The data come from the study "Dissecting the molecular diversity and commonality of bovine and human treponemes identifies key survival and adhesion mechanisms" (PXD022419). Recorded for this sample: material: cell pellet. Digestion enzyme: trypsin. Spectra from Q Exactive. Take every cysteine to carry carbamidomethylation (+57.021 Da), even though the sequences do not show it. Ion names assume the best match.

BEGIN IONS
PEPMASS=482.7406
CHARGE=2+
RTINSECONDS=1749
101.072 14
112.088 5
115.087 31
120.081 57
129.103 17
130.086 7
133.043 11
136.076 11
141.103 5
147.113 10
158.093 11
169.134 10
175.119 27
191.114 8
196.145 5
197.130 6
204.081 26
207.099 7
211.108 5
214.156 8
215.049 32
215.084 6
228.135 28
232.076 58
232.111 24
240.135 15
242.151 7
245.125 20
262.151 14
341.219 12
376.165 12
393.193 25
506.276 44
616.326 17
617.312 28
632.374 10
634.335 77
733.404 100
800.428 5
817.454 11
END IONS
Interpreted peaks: 101.072 (immonium Q), 112.088 (immonium R-NH3), 133.043 (immonium C(cam)), 158.093 (y1-NH3), 175.119 (y1), 204.081 (a2), 214.156 (internal QI-CO), 228.135 (internal VQ), 232.076 (b2), 242.151 (internal QI), 245.125 (y2-NH3), 262.151 (y2), 341.219 (internal VQI), 376.165 (y3-NH3), 393.193 (y3), 506.276 (y4), 616.326 (y5-H2O), 617.312 (y5-NH3), 634.335 (y5), 733.404 (y6)
Candidate: ACVQIMSR, firm
Molecular formula: C38H69N13O12S2; Error: +3.8 ppm; Backbone bonds with an ion: 6 of 7; Observed mass: 963.467 Da; Order not shown by the fragments: A1-C2